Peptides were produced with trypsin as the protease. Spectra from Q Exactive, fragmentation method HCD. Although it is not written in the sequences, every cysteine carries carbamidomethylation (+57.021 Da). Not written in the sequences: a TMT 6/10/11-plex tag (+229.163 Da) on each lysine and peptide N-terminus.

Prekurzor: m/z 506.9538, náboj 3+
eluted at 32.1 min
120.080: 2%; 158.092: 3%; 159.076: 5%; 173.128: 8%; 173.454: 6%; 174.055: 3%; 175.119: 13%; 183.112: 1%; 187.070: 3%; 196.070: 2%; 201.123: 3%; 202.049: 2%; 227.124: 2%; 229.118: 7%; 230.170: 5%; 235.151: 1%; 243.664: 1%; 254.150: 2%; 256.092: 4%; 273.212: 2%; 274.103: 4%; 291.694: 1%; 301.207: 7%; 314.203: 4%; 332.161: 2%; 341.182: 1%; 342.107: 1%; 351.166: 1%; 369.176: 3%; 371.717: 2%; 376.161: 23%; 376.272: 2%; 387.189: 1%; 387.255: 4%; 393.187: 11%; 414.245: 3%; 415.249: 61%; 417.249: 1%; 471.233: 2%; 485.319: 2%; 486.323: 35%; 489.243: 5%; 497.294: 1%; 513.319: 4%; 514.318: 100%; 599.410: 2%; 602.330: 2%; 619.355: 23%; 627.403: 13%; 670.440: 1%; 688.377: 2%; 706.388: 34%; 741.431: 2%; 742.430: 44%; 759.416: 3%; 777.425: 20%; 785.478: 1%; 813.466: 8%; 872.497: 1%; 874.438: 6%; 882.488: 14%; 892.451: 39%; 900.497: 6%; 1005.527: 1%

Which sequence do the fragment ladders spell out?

The 3+ precursor at m/z 506.9538 corresponds to a neutral mass of 1517.840 Da.

y series, reading in from the C-terminus, initial value water plus a proton (19.018):
y1 175.119: +156.101 = R
y? 393.187: +218.068 = a gap that fits A + M(+15.99), or M + S (order open)
y? 619.355: +226.168 = tentatively L/I + L/I
y? 706.388: +87.033 = S
y? 777.425: +71.037 = A
y? 892.451: +115.026 = D
y? 1005.527: +113.076 = L/I
Delta mass, final y ion to intact peptide (MH+): 513.32 = a gap that fits Q + R, after taking off the terminal +229.16 (order open)

The b-ion series, read from the N-terminus, with a start of 1.007 (one proton):
b1 301.207: +300.200 = A with the terminal +229.16
b2 415.249: +114.042 = N
b3 514.318: +99.069 = V
b4 627.403: +113.085 = L/I
b5 742.430: +115.027 = D
b6 813.466: +71.036 = A
b7 900.497: +87.031 = S

Putting the steps together: ANVLDAS<226.168><218.068>R. This is not a full sequence. L = Leu or Ile.

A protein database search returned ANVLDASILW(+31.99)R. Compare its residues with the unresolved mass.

The gap of 226.168 is IL, calculated 226.168.
The gap of 218.068 is W(+31.99), calculated 218.069.
Calculated mass 1517.840 Da; observed 1517.840 Da.

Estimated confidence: 0.90
Marked peaks: 158.092: y1-NH3, 159.076: AS internal, 173.128: SI-CO internal, 175.119: y1, 183.112: SI-H2O internal, 187.070: DA internal, 201.123: SI internal, 229.118: LD internal, 230.170: whole tag, 256.092: DAS-H2O internal, 273.212: a1, 274.103: DAS internal, 301.207: b1, 332.161: LW(+31.99) internal, 376.161: y2-NH3, 387.189: LDAS internal, 387.255: a2, 393.187: y2, 415.249: b2, 486.323: a3, 489.243: y3-NH3, 497.294: b3-NH3, 514.318: b3, 599.410: a4, 602.330: y4-NH3, 619.355: y4, 627.403: b4, 688.377: y5-H2O, 706.388: y5, 742.430: b5, 759.416: y6-H2O, 777.425: y6, 813.466: b6, 872.497: a7, 874.438: y7-H2O, 882.488: b7-H2O, 892.451: y7, 900.497: b7, 1005.527: y8